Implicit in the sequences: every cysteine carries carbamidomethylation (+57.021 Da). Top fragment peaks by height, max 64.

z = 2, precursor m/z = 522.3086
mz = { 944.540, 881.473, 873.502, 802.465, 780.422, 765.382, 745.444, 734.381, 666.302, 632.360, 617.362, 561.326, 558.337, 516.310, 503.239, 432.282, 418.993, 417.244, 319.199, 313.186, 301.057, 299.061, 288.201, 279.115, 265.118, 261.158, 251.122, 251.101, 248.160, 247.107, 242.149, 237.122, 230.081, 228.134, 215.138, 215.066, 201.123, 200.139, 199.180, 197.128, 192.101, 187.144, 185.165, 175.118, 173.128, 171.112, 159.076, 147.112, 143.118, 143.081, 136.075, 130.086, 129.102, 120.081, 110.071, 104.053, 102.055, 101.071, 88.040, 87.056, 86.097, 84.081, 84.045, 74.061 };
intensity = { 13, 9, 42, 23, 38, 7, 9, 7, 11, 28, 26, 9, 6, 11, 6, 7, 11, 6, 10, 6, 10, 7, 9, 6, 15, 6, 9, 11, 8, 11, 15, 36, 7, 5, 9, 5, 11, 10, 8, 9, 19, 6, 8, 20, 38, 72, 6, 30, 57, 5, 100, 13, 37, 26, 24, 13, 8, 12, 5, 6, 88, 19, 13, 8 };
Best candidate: VAAGLAELATK
Confidence in the match: 0.99
PTMs: none | Chemical formula: C46H82N12O15 | Theoretical neutral mass: 1042.6023 Da | Matched intensity: 46% | Protein: PCI domain-containing protein (A0A7M7M1Y4) | Residues: 240-250 | Measured neutral mass: 1042.603 Da | Residues whose order the peaks leave open: none
Explained peaks: 147.112 y1 +K | 248.160 y2 +T | 319.199 y3 +A | 432.282 y4 +L | 561.326 y5 +E | 632.360 y6 +A | 745.444 y7 +L | 802.465 y8 +G | 873.502 y9 +A | 944.540 y10 +A | 171.112 b2 +VA | 242.149 b3 +A | 129.102 y1-18 | 130.086 y1-17 | 143.118 a2 | 313.186 internal AAGL | 74.061 imm T | 84.045 imm E-18 | 84.081 imm K-17 | 86.097 imm L/I | 102.055 imm E
Looks chimeric with: YTYTVELR, charge 2, m/z 522.77; its peaks: 175.118 y1 | 265.118 b2 | 288.201 y2 | 417.244 y3 | 516.310 y4 | 617.362 y5 | 780.422 y6 | 881.473 y7

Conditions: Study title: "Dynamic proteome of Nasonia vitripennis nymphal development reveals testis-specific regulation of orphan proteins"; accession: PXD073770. Material from Nasonia vitripennis was analysed. Proteolysis was carried out with trypsin. Which instrument? Q Exactive HF.